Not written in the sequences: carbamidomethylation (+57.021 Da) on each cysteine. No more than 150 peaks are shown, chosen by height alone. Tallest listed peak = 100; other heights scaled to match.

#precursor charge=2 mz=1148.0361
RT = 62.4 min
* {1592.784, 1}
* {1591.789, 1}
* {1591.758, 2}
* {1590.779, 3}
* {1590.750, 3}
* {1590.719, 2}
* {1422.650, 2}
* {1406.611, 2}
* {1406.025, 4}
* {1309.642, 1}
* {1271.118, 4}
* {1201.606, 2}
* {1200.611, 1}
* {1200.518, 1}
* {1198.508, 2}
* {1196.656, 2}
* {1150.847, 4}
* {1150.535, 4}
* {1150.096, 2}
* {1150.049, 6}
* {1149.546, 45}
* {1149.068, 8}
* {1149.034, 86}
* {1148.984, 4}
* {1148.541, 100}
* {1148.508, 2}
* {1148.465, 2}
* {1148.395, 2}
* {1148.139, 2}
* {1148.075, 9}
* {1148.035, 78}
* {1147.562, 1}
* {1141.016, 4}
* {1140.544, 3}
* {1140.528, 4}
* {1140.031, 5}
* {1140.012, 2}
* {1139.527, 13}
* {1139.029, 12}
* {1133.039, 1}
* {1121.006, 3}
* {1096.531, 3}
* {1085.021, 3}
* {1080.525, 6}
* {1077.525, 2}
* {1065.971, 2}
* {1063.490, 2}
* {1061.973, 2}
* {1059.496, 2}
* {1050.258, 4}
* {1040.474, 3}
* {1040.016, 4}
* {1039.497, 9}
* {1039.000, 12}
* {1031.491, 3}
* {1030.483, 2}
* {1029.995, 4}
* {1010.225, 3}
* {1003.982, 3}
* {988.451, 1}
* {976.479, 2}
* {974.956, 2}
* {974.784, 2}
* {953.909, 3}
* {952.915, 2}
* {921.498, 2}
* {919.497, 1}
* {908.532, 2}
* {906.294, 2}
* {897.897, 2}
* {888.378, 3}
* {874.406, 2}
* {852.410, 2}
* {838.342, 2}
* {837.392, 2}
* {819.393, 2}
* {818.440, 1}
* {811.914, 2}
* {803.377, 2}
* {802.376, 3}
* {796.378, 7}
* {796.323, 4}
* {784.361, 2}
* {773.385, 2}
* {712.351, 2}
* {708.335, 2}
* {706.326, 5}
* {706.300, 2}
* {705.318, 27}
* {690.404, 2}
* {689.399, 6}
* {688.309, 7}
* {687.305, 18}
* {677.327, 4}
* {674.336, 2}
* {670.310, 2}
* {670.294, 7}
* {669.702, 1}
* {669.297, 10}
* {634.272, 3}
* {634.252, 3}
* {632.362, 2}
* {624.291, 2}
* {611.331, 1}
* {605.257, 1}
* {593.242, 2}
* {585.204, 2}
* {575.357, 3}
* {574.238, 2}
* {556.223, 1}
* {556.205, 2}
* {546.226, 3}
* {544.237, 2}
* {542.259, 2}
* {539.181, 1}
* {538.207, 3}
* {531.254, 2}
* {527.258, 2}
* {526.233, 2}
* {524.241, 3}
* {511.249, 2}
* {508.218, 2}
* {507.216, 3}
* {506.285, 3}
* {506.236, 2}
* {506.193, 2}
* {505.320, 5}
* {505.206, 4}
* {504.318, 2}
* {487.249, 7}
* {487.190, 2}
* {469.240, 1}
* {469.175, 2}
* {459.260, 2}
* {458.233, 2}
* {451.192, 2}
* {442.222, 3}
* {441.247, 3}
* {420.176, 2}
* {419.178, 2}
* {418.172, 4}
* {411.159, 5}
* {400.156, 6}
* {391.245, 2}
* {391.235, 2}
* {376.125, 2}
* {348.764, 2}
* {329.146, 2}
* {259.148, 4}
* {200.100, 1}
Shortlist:
* W(diox)QASSLPADDLCTENAIMLK, probability 85%
Mods: dioxidation on W1 | Molecular formula: C97H155N25O35S2 | Theoretical neutral mass: 2294.0559 Da | Mass error: +0.8 ppm | Backbone bonds with an ion: 15 of 19 | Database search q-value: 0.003 | Protein: Cytoplasmic dynein 1 heavy chain 1 (DYNC1H1, Q14204) | Location: 3562-3581 | Organism: Homo sapiens | Neutral mass: 2294.058 Da | Residues the ladder does not order: D10-C12, M18-K20
Peak assignments:
1148.035,precursor++
705.318,b6
687.305,b6-H2O
1139.527,precursor-H2O++ isotope
1039.000,y19++
1139.029,precursor-H2O++
1039.497,y19++ isotope
688.309,b6-H2O isotope
689.399,y6
400.156,b3-H2O
706.326,b6 isotope
1140.031,precursor-H2O++ 2nd isotope
1140.528,precursor-H2O++ 3rd isotope
418.172,b3
1029.995,y19-H2O++
677.327,a6
505.206,b4
802.376,b7
1590.750,y14
575.357,y5
391.235,y3
504.318,y4
419.178,b3 isotope
974.956,y18++
803.377,b7 isotope
852.410,y15++
1422.650,y12
1030.483,y19-NH3++
784.361,b7-H2O
487.190,b4-H2O
1591.758,y14 isotope
690.404,y6 isotope
818.440,y7
919.497,y8
988.451,b9

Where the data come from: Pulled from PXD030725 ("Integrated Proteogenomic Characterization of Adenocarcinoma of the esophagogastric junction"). Sample from Homo sapiens. Sample details: material: esophagogastric junction tissue. enzyme=trypsin. Which instrument? autoflex.